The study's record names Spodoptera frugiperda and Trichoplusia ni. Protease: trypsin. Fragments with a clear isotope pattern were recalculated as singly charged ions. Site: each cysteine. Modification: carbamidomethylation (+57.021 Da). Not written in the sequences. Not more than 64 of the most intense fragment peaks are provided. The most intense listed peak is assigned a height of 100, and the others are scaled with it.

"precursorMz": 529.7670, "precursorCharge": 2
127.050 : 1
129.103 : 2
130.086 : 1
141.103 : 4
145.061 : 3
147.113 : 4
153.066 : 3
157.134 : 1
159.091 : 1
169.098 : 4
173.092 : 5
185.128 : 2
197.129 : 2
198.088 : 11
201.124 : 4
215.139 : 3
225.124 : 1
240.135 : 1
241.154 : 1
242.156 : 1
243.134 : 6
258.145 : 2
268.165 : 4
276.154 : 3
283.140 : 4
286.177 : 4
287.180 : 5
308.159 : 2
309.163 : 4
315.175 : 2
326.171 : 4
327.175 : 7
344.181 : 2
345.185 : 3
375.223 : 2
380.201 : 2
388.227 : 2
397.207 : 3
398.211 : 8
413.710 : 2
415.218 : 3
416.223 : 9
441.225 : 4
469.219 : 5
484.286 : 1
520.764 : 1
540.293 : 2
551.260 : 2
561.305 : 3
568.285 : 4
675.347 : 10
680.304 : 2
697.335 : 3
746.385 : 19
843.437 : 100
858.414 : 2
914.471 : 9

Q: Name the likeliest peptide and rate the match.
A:
- GSAPANWVEK	confident

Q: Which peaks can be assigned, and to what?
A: 843.44 -> y7 | 746.39 -> y6 | 198.09 -> b3-H2O | 675.35 -> y5 | 914.47 -> y8 | 469.22 -> int. PANW | 147.11 -> y1 | 283.14 -> int. PAN | 568.29 -> int. PANWV | 169.10 -> int. AP | 141.10 -> int. AP-CO | 697.34 -> int. PANWVE | 561.31 -> y4 | 145.06 -> b2 | 276.15 -> y2 | 129.10 -> y1-H2O | 375.22 -> y3 | 258.15 -> y2-H2O | 413.71 -> y7-NH3 2+ | 240.14 -> int. APA | 130.09 -> y1-NH3 | 520.76 -> prec-H2O 2+ | 127.05 -> b2-H2O | 159.09 -> immonium W

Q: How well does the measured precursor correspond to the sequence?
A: Error in ppm: +0.2 (calculated m/z 529.7669).

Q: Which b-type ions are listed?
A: b2.

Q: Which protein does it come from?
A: Laminin subunit gamma-1 (LOC118261874, A0A9R0CTG2, Spodoptera frugiperda), residues 683 to 692; the same sequence is also encoded elsewhere (other genes: 2).

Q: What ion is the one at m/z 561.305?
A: That's y4 at m/z 561.305, in other words the last 4 residues (WVEK), charge 1+.